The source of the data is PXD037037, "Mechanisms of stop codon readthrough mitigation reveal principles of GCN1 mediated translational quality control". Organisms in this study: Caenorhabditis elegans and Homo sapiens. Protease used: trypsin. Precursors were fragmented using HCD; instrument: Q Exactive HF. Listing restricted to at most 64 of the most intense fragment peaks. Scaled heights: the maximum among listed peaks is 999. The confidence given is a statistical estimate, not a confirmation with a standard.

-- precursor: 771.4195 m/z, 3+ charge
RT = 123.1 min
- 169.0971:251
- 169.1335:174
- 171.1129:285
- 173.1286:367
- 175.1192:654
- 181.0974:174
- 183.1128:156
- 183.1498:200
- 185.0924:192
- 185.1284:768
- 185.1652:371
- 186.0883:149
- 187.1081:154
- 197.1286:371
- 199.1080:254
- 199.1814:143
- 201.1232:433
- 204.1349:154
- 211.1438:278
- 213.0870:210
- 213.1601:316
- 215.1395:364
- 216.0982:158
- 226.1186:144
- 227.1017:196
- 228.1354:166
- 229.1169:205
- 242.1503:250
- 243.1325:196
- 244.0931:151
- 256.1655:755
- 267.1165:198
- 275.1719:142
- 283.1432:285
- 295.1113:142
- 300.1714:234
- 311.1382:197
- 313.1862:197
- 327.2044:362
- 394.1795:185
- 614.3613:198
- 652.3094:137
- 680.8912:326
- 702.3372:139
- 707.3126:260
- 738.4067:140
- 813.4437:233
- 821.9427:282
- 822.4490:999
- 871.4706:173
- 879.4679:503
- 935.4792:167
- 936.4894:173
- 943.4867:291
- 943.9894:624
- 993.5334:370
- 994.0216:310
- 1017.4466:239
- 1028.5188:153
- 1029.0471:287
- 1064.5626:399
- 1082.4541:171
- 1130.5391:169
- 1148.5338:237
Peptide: AIAAVENPADVVVVSARP(+15.99)YAQR (35%)
Neutral mass: 2311.237 Da
Identified fragments: 822.45 -> y15++ | 185.13 -> b2 | 256.17 -> b3 | 175.12 -> y1 | 943.99 -> y17++ | 879.47 -> y16++ | 1064.56 -> y20++ | 993.53 -> y18++ | 327.20 -> b4 | 680.89 -> y12++ | 1029.05 -> y19++ | 283.14 -> int. NPA | 242.15 -> int. AAV | 813.44 -> y15-H2O++ | 935.48 -> y17-NH3++ | 738.41 -> y13++